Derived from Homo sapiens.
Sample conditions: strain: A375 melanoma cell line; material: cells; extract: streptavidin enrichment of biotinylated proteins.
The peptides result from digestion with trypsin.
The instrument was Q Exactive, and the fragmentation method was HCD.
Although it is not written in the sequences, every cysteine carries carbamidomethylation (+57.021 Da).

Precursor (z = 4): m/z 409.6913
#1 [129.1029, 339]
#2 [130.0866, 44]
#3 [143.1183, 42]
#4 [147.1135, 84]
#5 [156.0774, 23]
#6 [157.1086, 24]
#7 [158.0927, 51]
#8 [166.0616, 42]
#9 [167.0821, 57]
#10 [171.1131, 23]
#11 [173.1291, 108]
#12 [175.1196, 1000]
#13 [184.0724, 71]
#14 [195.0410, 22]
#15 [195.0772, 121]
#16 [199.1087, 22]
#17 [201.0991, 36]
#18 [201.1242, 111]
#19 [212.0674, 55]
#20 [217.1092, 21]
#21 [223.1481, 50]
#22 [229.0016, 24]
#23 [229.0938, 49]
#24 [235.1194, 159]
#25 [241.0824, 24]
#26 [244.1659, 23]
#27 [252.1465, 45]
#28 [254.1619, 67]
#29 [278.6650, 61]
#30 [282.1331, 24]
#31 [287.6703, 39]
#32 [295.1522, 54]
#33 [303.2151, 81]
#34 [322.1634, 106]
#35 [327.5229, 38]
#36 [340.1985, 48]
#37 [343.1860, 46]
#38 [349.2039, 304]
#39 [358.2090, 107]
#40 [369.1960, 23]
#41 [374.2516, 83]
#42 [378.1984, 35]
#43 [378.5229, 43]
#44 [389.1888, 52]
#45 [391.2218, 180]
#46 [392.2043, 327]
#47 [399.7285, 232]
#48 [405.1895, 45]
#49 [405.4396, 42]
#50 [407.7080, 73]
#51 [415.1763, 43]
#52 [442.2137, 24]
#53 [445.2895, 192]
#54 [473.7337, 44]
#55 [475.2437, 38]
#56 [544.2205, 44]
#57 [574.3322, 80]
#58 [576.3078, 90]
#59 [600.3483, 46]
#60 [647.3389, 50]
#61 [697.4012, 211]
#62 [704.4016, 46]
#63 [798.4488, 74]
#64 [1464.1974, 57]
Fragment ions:
y1 +R: 175.12
y2 +K: 303.22
y3 +A: 374.25
y4 +A: 445.29
y4++: 223.15
y5 +E: 574.33
y5++: 287.67
y8++ +DQE: 473.73
y1-H2O: 157.11
y1-NH3: 158.09
y5-H2O++: 278.67
y6-H2O++: 343.19
y7-NH3++: 407.71
b3-NH3: 415.18
b4-NH3: 544.22
precursor-H2O++++: 405.19
precursor-H2O++++ isotope: 405.44
Likeliest peptide: QM(ox)REEDQEEAAKR (99%)
Formula: C63H106N22O27S; Error: +2.6 ppm; Explained intensity: 34%; Organism: Homo sapiens; Precursor neutral mass: 1634.736 Da; Residues whose order the peaks leave open: Q1-E5, D6-E8